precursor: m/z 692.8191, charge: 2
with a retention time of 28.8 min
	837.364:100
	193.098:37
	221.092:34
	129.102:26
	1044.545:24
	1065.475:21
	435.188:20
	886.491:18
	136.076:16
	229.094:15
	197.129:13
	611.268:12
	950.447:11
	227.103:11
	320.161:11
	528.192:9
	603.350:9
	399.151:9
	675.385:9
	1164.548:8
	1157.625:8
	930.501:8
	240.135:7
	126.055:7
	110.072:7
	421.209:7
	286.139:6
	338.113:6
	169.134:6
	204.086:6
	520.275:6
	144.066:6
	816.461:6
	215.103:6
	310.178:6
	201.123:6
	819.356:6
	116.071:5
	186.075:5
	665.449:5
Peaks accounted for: 310.178 y2; 611.268 y5; 837.364 y7; 950.447 y8; 1065.475 y9; 1164.548 y10; 221.092 b2; 320.161 b3; 435.188 b4; 129.102 y1-H2O; 421.209 y3-H2O; 819.356 y7-H2O; 193.098 a2; 215.103 int(VD); 227.103 int(PE); 399.151 int(PEGD); 528.192 int(PEGDE); 136.076 Imm-Y
Likeliest peptide: GYVDIPEGDEYK (confidence 99%)
Chemical formula: C62H89N13O23
Precursor mass error: +3.0 ppm
Share of listed intensity explained: 65%
Bond coverage: 6 of 11
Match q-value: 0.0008
Precursor neutral mass: 1383.624 Da
Order taken from the database: G1-Y2, P6-E7, G8-E10, Y11-K12

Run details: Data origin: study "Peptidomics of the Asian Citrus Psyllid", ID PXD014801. This sample is of Diaphorina citri origin. Which protease was used? None; the peptides were measured undigested. MS/MS acquired on Orbitrap Fusion Lumos.